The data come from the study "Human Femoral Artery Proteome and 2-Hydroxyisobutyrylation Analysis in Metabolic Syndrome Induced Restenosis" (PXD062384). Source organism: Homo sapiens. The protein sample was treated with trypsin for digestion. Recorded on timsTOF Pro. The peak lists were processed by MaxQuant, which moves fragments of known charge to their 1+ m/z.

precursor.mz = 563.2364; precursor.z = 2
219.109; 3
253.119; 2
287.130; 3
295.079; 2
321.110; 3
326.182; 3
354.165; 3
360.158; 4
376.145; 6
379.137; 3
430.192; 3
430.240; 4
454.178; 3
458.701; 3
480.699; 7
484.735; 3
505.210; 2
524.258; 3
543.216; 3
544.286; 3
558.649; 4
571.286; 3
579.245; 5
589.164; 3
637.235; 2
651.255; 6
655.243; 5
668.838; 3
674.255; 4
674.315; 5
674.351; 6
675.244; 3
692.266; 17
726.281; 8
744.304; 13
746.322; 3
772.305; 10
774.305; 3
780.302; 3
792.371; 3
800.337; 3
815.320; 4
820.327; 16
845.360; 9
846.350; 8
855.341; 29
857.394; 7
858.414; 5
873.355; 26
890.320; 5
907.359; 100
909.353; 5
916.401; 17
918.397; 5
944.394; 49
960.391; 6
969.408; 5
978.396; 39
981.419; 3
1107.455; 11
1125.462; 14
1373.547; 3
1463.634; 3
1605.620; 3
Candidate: unknown
Measured neutral mass: 1124.458 Da